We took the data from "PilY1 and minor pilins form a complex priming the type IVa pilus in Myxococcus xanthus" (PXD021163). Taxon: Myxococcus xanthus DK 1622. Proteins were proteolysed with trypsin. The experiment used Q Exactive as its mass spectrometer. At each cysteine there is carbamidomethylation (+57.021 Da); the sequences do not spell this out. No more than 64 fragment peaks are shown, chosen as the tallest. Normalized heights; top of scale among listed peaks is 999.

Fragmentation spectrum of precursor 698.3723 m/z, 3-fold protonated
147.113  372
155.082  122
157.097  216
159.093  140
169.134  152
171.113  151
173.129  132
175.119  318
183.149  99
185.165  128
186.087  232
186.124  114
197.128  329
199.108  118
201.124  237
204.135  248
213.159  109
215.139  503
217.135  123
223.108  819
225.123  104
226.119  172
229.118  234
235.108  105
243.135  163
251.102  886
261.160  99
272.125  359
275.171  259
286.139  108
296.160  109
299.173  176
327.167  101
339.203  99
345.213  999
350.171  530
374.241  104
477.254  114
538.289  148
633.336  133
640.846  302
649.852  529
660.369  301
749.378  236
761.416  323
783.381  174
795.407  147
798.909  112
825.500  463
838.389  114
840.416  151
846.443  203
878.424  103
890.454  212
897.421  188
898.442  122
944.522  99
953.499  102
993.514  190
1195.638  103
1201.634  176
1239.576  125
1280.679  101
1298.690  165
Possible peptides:
- SYVLGQFPPTLETGTQVAGK (confidence 99%)
Modifications: none
Precursor error: +5.3 ppm
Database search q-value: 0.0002
Protein: Peptidase, M16 (Pitrilysin) family (MXAN_0792, Q1DE68)
Observed mass: 2092.095 Da
Identified fragments: y1 (147.113), y2-18 (186.124), y2 (204.135), a2 (223.108), y5-17^2 (243.135), b2 (251.102), y3 (275.171), internal PPT (296.160), internal LGQ (299.173), b3 (350.171), y4 (374.241), internal PPTLE (538.289), y13-18^2 (640.846), y13^2 (649.852), y7 (660.369), y8 (761.416), b7 (795.407), y9 (890.454), y12 (1201.634), y13-18 (1280.679), y13 (1298.690)